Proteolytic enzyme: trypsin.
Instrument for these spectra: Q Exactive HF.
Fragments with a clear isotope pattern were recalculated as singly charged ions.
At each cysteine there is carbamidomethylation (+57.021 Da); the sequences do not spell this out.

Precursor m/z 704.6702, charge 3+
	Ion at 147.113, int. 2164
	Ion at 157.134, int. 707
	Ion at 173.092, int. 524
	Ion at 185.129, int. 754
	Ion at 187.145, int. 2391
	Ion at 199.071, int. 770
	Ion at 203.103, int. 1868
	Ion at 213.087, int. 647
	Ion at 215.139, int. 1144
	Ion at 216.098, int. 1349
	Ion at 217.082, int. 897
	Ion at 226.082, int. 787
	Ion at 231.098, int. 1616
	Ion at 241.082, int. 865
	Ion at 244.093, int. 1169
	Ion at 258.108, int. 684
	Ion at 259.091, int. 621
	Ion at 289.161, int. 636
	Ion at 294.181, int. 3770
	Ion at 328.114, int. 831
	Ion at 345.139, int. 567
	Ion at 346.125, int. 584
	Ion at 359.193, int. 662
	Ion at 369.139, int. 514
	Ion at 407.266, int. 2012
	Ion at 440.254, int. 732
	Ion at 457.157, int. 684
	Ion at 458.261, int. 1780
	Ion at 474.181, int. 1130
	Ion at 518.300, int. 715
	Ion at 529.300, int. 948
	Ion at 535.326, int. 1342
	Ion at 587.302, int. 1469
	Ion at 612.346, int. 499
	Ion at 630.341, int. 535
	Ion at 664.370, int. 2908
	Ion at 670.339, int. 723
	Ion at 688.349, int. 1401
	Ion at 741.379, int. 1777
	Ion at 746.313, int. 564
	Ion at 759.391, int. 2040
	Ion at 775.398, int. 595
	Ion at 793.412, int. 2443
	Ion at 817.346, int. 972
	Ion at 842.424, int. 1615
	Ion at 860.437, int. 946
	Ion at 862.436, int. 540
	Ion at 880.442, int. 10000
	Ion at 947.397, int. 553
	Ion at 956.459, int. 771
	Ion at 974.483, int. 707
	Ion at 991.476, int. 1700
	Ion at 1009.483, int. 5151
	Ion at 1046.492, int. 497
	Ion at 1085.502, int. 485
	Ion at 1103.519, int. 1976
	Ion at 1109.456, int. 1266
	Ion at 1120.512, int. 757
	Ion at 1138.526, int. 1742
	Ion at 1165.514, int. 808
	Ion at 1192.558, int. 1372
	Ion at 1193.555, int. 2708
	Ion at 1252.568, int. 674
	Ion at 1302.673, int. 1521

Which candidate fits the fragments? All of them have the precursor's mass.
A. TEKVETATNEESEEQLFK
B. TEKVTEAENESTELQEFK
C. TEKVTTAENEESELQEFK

A, sequence TEKVETATNEESEEQLFK. b and y ions that find a matching peak: 19 for A, 9 for B and 14 for C.

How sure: firm, 99%
Ion assignments: y1 +K at 147.113, y2 +F at 294.181, y3 +L at 407.266, y4 +Q at 535.326, y5 +E at 664.370, y6 +E at 793.412, y7 +S at 880.442, y8 +E at 1009.483, y9 +E at 1138.526, y10 +N at 1252.568, b2 +TE at 231.098, b3 +K at 359.193, b4 +V at 458.261, b5 +E at 587.302, b6 +T at 688.349, b7 +A at 759.391, b8 +T at 860.437, b9 +N at 974.483, b10 +E at 1103.519, y4-NH3 at 518.300, y6-H2O at 775.398, y7-H2O at 862.436, y8-H2O at 991.476, y9-H2O at 1120.512, b2-H2O at 213.087, b4-H2O at 440.254, b6-H2O at 670.339, b7-H2O at 741.379, b8-H2O at 842.424, b10-H2O at 1085.502, a2 at 203.103, TA internal at 173.092, ES-H2O internal at 199.071, TN internal at 216.098, ES internal at 217.082, NE-H2O internal at 226.082, EE-H2O internal at 241.082, NE internal at 244.093, EQ internal at 258.108, EE internal at 259.091, EES-H2O internal at 328.114, TNE internal at 345.139, EES internal at 346.125, TNEE internal at 474.181